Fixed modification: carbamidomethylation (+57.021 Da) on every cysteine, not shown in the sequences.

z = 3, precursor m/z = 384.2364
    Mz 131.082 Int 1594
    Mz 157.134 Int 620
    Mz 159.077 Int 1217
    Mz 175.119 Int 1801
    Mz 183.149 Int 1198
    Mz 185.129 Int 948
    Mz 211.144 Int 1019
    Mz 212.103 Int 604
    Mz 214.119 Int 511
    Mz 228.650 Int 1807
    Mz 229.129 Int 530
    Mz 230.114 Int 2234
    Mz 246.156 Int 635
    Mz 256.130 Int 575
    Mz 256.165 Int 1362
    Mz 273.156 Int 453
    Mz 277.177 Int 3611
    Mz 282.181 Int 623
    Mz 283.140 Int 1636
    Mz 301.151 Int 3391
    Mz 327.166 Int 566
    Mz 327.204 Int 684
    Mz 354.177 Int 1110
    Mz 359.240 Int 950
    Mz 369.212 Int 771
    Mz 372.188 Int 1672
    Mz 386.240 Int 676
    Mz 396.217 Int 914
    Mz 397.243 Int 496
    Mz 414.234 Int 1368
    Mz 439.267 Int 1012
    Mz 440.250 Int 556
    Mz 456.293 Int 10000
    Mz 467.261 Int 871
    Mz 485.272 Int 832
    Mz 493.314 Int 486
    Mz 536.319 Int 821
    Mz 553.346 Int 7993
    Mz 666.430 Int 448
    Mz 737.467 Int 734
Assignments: 175.119 -> y1+, 246.156 -> y2+, 359.240 -> y3+, 456.293 -> y4+, 228.650 -> y4++, 553.346 -> y5+, 277.177 -> y5++, 666.430 -> y6+, 737.467 -> y7+, 159.077 -> b2+, 230.114 -> b3+, 301.151 -> b4+, 414.234 -> b5+, 485.272 -> b6+, 229.129 -> y2-NH3+, 439.267 -> y4-NH3+, 536.319 -> y5-NH3+, 212.103 -> b3-H2O+, 283.140 -> b4-H2O+, 467.261 -> b6-H2O+, 131.082 -> a2+, 273.156 -> a4+, 386.240 -> a5+, 157.134 -> AI-CO internal, 183.149 -> LP-CO internal, 185.129 -> AI internal, 211.144 -> LP internal, 214.119 -> AAA internal, 256.165 -> AAI internal, 282.181 -> ALP internal, 327.204 -> AAAI internal
Best candidate: SAAAIALPPIAR
Chance of being right: 0.99
Lower-ranked matches: none found
Mods: none
Formula: C52H91N15O14
Precursor mass error: +0.3 ppm
Cleavages seen: 10 of 11
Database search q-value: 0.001
Protein: Lipopolysaccharide-responsive and beige-like anchor protein (Lrba, Q9ESE1)
Position in protein: 213-224
Neutral mass: 1149.687 Da
Stretches of unproven order: S1-A2

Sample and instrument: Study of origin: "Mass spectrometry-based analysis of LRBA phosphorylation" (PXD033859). The material is from Mus musculus. Recorded for this sample: strain: HEK293T; extract: trypsin digest. Protein cleavage by trypsin. Data acquired on Orbitrap Fusion Lumos.